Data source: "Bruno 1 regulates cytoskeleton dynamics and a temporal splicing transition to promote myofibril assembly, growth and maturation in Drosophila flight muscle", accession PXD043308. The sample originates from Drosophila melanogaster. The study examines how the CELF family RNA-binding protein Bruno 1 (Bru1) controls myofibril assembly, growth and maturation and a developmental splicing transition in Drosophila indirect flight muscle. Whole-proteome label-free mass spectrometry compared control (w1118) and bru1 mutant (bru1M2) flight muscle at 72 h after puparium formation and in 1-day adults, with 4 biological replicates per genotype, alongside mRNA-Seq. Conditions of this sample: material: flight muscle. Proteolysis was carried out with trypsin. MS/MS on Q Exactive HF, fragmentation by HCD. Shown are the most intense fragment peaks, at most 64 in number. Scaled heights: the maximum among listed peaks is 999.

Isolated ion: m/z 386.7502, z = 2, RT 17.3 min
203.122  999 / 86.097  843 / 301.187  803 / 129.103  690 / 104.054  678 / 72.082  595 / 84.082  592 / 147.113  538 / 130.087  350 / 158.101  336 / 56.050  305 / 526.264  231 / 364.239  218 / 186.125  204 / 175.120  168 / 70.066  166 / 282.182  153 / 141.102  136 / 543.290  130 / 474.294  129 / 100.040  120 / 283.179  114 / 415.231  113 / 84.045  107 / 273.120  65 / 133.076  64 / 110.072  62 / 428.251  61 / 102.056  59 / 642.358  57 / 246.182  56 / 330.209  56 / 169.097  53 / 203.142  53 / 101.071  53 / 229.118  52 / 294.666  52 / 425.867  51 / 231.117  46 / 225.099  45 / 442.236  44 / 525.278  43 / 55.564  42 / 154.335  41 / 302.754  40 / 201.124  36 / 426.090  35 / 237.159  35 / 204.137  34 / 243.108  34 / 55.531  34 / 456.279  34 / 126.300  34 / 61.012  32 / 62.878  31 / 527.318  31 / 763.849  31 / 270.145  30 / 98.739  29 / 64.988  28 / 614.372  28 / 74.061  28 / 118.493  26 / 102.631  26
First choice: KGIEVVK - very likely
Calculated monoisotopic mass: 771.4854 Da
Share of listed intensity explained: 43%
Bonds covered: 5 of 6
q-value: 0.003
Protein: PTB domain-containing adapter protein ced-6 (ced-6, Q7JUY7)
Position in protein: 103-109
Organism: Drosophila melanogaster
Peptide ends: one end was not made by the enzyme
Residues whose order the peaks leave open: K1-G2
Marked peaks:
72.082 → imm V
84.045 → imm E-H2O
84.082 → imm K-NH3
86.097 → imm L/I
102.056 → imm E
129.103 → y1-H2O
130.087 → y1-NH3
147.113 → y1
169.097 → b2-NH3
186.125 → b2
246.182 → y2
282.182 → b3-NH3
428.251 → b4
456.279 → y4-H2O
474.294 → y4
527.318 → b5